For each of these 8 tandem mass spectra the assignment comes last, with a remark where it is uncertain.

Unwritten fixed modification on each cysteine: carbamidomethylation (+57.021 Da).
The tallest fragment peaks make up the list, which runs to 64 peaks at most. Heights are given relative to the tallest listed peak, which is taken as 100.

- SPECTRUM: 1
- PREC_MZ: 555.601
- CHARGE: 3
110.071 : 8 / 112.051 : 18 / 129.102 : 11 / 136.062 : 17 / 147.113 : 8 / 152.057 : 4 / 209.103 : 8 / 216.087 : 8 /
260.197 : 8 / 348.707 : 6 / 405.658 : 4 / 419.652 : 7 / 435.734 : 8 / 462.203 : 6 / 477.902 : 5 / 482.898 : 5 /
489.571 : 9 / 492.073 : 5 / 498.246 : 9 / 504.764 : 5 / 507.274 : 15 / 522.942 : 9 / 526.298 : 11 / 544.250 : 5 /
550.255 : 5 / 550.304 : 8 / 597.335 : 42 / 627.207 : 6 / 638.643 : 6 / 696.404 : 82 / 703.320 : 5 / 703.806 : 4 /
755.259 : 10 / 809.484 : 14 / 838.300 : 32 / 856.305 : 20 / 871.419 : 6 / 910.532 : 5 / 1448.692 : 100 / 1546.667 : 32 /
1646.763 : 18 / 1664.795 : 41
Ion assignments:
| m/z | ion |
|---|---|
| 147.11 | y1 |
| 260.20 | y2 |
| 526.30 | y4 |
| 597.34 | y5 |
| 696.40 | y6 |
| 348.71 | y6^2 |
| 809.48 | y7 |
| 910.53 | y8 |
| 627.21 | b5 |
| 755.26 | b6 |
| 856.31 | b7 |
| 129.10 | y1-H2O |
| 838.30 | b7-H2O |
| 419.65 | b7-H2O^2 |
| 871.42 | b8-H3PO4 |
| 522.94 | parent-H3PO4^3 |
| 1664.80 | parent |
| 209.10 | int. AH |
| 110.07 | imm(H) |
Top candidate: KDSS[Phospho]EQTIVAHEIK - tentative; else KDS[Phospho]SEQTIVAHEIK - tentative
The doubt is over which residue is modified.
Precursor neutral mass: 1663.781 Da

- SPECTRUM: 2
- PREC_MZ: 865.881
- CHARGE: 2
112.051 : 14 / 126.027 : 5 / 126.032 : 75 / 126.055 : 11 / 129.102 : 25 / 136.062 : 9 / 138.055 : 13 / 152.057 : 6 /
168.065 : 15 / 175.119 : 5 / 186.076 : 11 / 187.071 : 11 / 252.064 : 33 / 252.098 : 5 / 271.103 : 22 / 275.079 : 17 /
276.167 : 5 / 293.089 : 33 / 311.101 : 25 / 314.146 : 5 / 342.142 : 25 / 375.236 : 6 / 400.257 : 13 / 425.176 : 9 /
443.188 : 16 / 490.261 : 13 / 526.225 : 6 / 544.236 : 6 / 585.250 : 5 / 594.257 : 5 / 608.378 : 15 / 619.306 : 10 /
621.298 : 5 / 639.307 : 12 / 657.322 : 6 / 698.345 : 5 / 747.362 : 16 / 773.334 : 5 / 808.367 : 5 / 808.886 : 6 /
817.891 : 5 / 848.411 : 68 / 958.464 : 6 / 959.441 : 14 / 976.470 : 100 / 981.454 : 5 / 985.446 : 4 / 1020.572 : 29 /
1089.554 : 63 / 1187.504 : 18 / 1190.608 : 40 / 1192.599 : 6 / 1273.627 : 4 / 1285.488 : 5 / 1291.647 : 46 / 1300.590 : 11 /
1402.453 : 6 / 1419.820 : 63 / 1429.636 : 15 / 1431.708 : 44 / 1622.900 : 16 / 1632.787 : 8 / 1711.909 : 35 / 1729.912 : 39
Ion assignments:
| m/z | ion |
|---|---|
| 175.12 | y1 |
| 276.17 | y2 |
| 375.24 | y3 |
| 490.26 | y4 |
| 619.31 | y5 |
| 747.36 | y6 |
| 848.41 | y7 |
| 976.47 | y8 |
| 1089.55 | y9 |
| 1190.61 | y10 |
| 1291.65 | y11 |
| 958.46 | y8-H2O |
| 959.44 | y8-NH3 |
| 1273.63 | y11-H2O |
| 1431.71 | y13-H3PO4 |
| 271.10 | b3-H3PO4 |
| 342.14 | b4-H3PO4 |
| 443.19 | b5-H3PO4 |
| 544.24 | b6-H3PO4 |
| 657.32 | b7-H3PO4 |
Top candidate: SNS[Phospho]ATTLQTQEDVTR - tentative; else S[Phospho]NSATTLQTQEDVTR - tentative
The doubt is over which residue is modified.
Precursor neutral mass: 1729.747 Da

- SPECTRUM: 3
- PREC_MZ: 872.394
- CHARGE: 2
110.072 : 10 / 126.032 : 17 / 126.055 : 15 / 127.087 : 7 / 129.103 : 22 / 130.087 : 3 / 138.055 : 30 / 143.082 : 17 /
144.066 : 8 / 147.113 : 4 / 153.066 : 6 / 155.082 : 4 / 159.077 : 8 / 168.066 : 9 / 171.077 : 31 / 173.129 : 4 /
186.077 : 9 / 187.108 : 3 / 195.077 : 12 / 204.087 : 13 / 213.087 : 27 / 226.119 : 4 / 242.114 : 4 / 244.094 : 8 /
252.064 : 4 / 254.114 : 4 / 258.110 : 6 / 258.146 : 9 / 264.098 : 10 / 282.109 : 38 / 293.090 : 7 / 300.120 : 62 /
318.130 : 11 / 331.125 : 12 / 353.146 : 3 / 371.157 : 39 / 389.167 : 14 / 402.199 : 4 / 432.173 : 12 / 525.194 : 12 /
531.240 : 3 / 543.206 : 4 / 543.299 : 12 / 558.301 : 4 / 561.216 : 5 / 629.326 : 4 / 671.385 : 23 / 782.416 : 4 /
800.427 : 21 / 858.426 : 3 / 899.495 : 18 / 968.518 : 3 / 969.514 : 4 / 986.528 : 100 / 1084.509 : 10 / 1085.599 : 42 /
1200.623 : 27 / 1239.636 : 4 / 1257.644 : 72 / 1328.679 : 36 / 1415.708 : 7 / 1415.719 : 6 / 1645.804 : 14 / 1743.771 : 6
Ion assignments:
| m/z | ion |
|---|---|
| 147.11 | y1 |
| 1084.51 | y9 |
| 318.13 | b3 |
| 389.17 | b4 |
| 561.22 | b6 |
| 129.10 | y1-H2O |
| 130.09 | y1-NH3 |
| 258.15 | y2-H2O |
| 402.20 | y4-H3PO4 |
| 558.30 | y5-H3PO4 |
| 671.39 | y6-H3PO4 |
| 800.43 | y7-H3PO4 |
| 899.50 | y8-H3PO4 |
| 986.53 | y9-H3PO4 |
| 1085.60 | y10-H3PO4 |
| 543.30 | y10-H3PO4^2 |
| 1200.62 | y11-H3PO4 |
| 1257.64 | y12-H3PO4 |
| 629.33 | y12-H3PO4^2 |
| 1328.68 | y13-H3PO4 |
| 1415.71 | y14-H3PO4 |
| 213.09 | b2-H2O |
| 300.12 | b3-H2O |
| 371.16 | b4-H2O |
| 543.21 | b6-H2O |
| 1743.77 | parent |
| 159.08 | int. SA |
| 187.11 | int. VS |
| 244.09 | int. AGD |
| 331.13 | int. SAGD |
Top candidate: [Acetyl]-STSAGDVSVEIRGS[Phospho]EK - firm
Elemental formula: C67H115N20O32P; Precursor neutral mass: 1742.773 Da

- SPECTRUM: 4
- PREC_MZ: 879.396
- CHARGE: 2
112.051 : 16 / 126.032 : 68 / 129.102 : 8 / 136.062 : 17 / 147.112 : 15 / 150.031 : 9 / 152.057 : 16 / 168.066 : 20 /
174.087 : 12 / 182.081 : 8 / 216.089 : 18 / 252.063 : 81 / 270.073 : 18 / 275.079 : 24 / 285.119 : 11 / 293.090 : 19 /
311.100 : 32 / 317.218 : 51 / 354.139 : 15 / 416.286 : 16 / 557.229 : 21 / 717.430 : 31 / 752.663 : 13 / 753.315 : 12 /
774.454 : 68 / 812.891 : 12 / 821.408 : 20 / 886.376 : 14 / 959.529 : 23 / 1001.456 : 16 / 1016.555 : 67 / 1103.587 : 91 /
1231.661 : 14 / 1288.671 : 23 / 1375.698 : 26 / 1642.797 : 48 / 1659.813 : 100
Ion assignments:
| m/z | ion |
|---|---|
| 147.11 | y1 |
| 317.22 | y3 |
| 416.29 | y4 |
| 717.43 | y7 |
| 774.45 | y8 |
| 959.53 | y10 |
| 1016.56 | y11 |
| 1103.59 | y12 |
| 1231.66 | y13 |
| 1288.67 | y14 |
| 1375.70 | y15 |
| 129.10 | y1-H2O |
| 285.12 | b3-H3PO4 |
| 557.23 | b6-H3PO4 |
| 886.38 | b10-H3PO4 |
Top candidate: NS[Phospho]TSGQSGGQGPGFVGIK - good; else NST[Phospho]SGQSGGQGPGFVGIK - speculative
The doubt is over which residue is modified.
Elemental formula: C70H113N22O29P; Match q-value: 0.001; Precursor neutral mass: 1756.777 Da

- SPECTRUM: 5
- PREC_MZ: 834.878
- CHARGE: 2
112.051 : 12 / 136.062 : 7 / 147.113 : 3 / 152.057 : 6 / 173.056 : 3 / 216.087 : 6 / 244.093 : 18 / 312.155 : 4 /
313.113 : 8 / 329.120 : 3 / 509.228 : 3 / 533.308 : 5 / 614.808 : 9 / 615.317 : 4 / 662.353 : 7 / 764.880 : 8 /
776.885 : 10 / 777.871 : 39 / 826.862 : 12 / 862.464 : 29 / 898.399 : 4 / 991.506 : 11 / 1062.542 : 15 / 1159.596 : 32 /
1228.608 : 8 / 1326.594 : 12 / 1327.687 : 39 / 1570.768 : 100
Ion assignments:
| m/z | ion |
|---|---|
| 533.31 | y5 |
| 662.35 | y6 |
| 862.46 | y8 |
| 991.51 | y9 |
| 1062.54 | y10 |
| 1159.60 | y11 |
| 1326.59 | y12 |
| 173.06 | b2 |
| 244.09 | b3 |
| 1228.61 | y12-H3PO4 |
| 614.81 | y12-H3PO4^2 |
| 1327.69 | y13-H3PO4 |
Top candidate: DGAVS[Phospho]PAESLESSALR - firm
Elemental formula: C65H110N19O30P; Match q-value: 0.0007; Precursor neutral mass: 1667.741 Da

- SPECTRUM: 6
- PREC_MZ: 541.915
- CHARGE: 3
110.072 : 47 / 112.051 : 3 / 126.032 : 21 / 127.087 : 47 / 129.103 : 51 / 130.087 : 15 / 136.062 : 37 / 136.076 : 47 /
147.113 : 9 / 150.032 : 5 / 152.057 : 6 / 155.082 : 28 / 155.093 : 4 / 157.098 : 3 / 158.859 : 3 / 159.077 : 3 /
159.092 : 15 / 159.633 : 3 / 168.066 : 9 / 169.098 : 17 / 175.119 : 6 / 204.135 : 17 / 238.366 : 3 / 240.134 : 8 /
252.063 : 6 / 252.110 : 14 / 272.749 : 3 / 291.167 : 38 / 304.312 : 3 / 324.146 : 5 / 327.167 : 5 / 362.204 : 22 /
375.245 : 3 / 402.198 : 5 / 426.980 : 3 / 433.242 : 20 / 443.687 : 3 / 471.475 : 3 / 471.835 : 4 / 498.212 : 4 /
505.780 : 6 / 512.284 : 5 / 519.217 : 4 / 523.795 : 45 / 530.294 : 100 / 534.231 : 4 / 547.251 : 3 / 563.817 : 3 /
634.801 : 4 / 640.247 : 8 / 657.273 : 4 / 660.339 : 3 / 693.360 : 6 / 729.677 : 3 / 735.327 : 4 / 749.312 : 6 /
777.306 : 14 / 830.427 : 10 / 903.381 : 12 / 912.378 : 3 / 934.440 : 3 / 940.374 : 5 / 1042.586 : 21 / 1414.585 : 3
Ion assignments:
| m/z | ion |
|---|---|
| 147.11 | y1 |
| 204.14 | y2 |
| 291.17 | y3 |
| 362.20 | y4 |
| 433.24 | y5 |
| 530.29 | y6 |
| 693.36 | y7 |
| 735.33 | y13^2 |
| 155.08 | b2 |
| 129.10 | y1-H2O |
| 130.09 | y1-NH3 |
| 512.28 | y6-H2O |
| 127.09 | a2 |
| 159.08 | int. AS |
| 169.10 | int. PA |
| 240.13 | int. PAA |
| 252.11 | int. HN |
| 324.15 | int. WH |
| 327.17 | int. PAAS |
| 110.07 | imm(H) |
| 136.08 | imm(Y) |
| 159.09 | imm(W) |
Top candidate: GPSDWHNHYPAASGK - firm
Elemental formula: C72H98N22O22; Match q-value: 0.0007; Precursor neutral mass: 1622.723 Da

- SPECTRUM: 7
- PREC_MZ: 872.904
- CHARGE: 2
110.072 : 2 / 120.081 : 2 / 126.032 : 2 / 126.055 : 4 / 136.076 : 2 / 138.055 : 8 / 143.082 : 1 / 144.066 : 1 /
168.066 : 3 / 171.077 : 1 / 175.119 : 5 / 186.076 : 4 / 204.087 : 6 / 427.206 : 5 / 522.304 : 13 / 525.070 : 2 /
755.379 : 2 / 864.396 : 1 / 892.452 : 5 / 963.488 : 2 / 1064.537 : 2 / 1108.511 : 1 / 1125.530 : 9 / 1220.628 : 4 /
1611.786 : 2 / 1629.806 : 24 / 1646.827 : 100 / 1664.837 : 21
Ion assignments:
| m/z | ion |
|---|---|
| 175.12 | y1 |
| 522.30 | y4 |
| 892.45 | y8 |
| 963.49 | y9 |
| 1064.54 | y10 |
| 1220.63 | y12 |
| 427.21 | b4-H3PO4 |
| 755.38 | b8-H3PO4 |
| 1125.53 | b12-H3PO4 |
| 864.40 | parent-NH3^2 |
| 120.08 | imm(F) |
Top candidate: RSNS[Phospho]GVTAPSADFSLR - tentative; else RS[Phospho]NSGVTAPSADFSLR - speculative
The doubt is over which residue is modified.
Precursor neutral mass: 1743.793 Da

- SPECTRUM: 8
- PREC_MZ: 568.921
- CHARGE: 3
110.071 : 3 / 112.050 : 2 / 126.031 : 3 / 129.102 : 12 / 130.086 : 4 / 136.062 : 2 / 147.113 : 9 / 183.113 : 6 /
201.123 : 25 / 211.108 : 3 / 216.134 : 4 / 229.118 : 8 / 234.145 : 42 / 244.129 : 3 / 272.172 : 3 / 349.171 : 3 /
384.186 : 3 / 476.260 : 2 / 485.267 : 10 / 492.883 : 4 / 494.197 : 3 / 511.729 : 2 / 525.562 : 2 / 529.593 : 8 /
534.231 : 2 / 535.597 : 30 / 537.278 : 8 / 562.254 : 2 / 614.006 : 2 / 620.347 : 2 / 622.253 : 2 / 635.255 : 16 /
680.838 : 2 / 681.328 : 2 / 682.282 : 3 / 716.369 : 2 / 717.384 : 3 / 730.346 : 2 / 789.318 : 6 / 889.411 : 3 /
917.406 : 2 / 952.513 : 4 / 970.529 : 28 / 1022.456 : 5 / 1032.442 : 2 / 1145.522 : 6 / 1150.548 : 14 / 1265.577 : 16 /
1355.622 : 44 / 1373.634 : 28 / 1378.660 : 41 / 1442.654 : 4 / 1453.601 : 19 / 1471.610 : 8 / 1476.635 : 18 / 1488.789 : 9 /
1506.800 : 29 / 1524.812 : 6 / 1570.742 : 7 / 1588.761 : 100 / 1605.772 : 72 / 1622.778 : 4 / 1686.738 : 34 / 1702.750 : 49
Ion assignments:
| m/z | ion |
|---|---|
| 147.11 | y1 |
| 234.15 | y2 |
| 349.17 | y3 |
| 384.19 | y6^2 |
| 682.28 | y11^2 |
| 1476.64 | y12 |
| 492.88 | y12^3 |
| 229.12 | b2 |
| 1471.61 | b12 |
| 129.10 | y1-H2O |
| 130.09 | y1-NH3 |
| 216.13 | y2-H2O |
| 1022.46 | y9-H3PO4 |
| 511.73 | y9-H3PO4^2 |
| 1150.55 | y10-H3PO4 |
| 1265.58 | y11-H3PO4 |
| 1378.66 | y12-H3PO4 |
| 211.11 | b2-H2O |
| 1373.63 | b12-H3PO4 |
| 1453.60 | b12-H2O |
| 201.12 | a2 |
| 534.23 | int. DRFD |
Top candidate: EVLDKS[Phospho]ADRFDDSK - firm
Elemental formula: C68H110N19O30P; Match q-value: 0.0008; Precursor neutral mass: 1703.741 Da

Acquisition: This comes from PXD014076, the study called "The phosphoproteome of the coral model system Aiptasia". The sample material stems from Exaiptasia diaphana. Proteolytic enzyme: trypsin. Charge deconvolution was applied to those fragments whose charge was readable.